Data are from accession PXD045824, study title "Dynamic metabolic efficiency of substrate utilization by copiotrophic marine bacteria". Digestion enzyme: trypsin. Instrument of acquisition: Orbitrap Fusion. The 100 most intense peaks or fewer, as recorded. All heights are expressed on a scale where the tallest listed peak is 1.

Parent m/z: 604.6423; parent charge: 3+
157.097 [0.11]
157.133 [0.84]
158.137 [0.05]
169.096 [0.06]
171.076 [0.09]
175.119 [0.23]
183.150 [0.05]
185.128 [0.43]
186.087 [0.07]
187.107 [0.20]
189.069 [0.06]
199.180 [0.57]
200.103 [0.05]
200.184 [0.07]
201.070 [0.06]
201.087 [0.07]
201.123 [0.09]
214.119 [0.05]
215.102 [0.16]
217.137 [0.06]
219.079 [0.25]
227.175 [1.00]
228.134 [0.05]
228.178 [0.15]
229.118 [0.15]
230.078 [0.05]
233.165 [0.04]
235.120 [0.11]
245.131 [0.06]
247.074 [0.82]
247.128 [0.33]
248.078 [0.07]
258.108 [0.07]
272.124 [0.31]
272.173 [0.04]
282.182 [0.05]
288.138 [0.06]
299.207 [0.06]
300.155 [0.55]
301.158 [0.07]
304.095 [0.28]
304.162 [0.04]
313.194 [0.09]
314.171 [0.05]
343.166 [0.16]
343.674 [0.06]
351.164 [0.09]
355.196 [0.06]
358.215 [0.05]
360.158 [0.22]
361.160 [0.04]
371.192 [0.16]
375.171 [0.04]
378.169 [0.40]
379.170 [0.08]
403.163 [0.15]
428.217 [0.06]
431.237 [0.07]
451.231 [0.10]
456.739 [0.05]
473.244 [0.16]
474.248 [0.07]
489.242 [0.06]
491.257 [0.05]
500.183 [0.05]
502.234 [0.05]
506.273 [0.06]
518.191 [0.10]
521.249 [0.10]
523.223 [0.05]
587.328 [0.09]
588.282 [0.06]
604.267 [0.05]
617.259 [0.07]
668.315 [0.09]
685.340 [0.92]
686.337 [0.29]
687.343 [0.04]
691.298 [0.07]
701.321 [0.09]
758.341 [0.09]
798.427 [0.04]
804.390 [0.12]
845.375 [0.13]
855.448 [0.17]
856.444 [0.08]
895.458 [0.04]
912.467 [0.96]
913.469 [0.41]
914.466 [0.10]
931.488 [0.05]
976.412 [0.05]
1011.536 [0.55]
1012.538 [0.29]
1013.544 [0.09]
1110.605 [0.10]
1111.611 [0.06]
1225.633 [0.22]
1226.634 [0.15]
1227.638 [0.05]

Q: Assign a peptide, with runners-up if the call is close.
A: ALDMGVDVVGGIPHFER, almost certain

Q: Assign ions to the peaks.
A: 157.133 [a2] | 158.137 [a2 isotope] | 175.119 [y1] | 185.128 [b2] | 214.119 [internal VGG] | 228.134 [internal GGI] | 272.124 [internal GVD] | 288.138 [internal MGV] | 300.155 [b3] | 301.158 [b3 isotope] | 304.095 [internal DMG] | 304.162 [y2] | 314.171 [internal VDV] | 360.158 [internal LDM] | 361.160 [internal LDM isotope] | 371.192 [internal GVDV] | 403.163 [internal DMGV] | 451.231 [y3] | 456.739 [y8^2+] | 506.273 [y9^2+] | 668.315 [y5-17] | 685.340 [y5] | 686.337 [y5 isotope] | 687.343 [y5 2nd isotope] | 798.427 [y6] | 855.448 [y7] | 856.444 [y7 isotope] | 912.467 [y8] | 913.469 [y8 isotope] | 914.466 [y8 2nd isotope] | 1011.536 [y9] | 1012.538 [y9 isotope] | 1013.544 [y9 2nd isotope] | 1110.605 [y10] | 1111.611 [y10 isotope] | 1225.633 [y11] | 1226.634 [y11 isotope] | 1227.638 [y11 2nd isotope]

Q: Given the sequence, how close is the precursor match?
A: The calculated m/z comes out at 604.6418, for an error of +0.8 ppm.

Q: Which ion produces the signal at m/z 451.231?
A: The signal at m/z 451.231 corresponds to y3, namely the last 3 residues (FER), charge 1+.

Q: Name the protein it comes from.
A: Cytosine deaminase, putative (SPO2806, Q5LPP2, Ruegeria pomeroyi), residues 168 to 184.

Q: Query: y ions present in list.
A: y1, y2, y3, y5, y6, y7, y8, y9, y10 and y11.